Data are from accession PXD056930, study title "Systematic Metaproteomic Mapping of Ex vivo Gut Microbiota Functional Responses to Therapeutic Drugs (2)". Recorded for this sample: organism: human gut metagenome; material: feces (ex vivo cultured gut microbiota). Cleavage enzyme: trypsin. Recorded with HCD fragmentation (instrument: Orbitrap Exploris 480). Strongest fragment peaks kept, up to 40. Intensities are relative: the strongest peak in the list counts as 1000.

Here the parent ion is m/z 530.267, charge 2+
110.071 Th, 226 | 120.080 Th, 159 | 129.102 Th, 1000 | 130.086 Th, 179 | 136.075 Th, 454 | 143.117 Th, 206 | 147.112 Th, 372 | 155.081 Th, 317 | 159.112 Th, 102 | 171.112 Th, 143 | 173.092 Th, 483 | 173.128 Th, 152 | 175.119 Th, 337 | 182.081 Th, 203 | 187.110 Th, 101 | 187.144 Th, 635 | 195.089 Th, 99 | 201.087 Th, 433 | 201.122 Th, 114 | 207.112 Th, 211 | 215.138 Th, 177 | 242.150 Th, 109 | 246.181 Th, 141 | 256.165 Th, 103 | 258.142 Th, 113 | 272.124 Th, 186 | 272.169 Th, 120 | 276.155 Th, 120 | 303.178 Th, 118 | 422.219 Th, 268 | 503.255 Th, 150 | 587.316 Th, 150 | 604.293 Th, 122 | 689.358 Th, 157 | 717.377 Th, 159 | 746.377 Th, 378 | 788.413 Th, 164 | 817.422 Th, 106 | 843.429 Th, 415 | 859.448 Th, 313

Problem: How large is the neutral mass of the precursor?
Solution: Neutral mass = 2 × (m/z − 1.00728) = 1058.519 Da.

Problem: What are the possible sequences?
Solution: AEAALQDDVK (confidence 99%)

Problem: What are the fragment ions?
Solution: 129.102: y1-H2O; 130.086: y1-NH3; 147.112: y1; 173.092: a2; 201.087: b2; 246.181: y2; 256.165: internal AAL; 272.124: b3; 604.293: y5; 717.377: y6; 788.413: y7; 859.448: y8

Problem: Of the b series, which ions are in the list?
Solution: b2 and b3.

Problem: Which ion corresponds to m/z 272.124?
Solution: m/z 272.124: b3, the first 3 residues (AEA), charge 1+.

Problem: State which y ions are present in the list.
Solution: y1, y2, y5, y6, y7 and y8.